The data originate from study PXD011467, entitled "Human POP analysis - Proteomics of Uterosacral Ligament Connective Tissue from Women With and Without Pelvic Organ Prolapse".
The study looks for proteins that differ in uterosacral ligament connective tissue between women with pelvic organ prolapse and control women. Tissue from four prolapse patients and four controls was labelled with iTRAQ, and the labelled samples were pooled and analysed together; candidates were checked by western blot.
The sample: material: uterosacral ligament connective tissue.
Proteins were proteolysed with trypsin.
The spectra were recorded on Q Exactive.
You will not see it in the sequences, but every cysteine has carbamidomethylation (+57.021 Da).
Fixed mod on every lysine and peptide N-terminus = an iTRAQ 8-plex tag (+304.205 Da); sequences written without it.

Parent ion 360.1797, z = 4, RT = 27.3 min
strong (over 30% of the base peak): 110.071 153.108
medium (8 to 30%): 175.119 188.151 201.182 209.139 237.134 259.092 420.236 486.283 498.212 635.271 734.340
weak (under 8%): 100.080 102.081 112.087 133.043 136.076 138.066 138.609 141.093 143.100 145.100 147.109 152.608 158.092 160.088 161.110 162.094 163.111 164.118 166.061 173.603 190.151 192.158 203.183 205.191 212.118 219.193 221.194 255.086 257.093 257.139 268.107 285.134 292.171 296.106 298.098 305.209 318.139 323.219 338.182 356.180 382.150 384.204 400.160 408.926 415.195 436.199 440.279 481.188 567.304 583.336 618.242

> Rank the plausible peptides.
DFHVHCYR
Certainty: secure

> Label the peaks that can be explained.
110.071 Imm-H, 635.271 y4, 175.119 y1, 420.236 b1, 498.212 y3, 734.340 y5, 338.182 y2, 136.076 Imm-Y, 318.139 y4²⁺, 158.092 y1-NH3, 133.043 Imm-C(cam), 481.188 y3-NH3, 112.087 Imm-R-NH3, 567.304 b2, 436.199 y6²⁺, 384.204 int(FHV), 618.242 y4-NH3

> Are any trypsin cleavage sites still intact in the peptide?
No missed cleavages.

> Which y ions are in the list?
y1, y2, y3, y4, y5 and y6.

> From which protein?
Lipoma-preferred partner (LPP, Q93052), residues 561 to 568.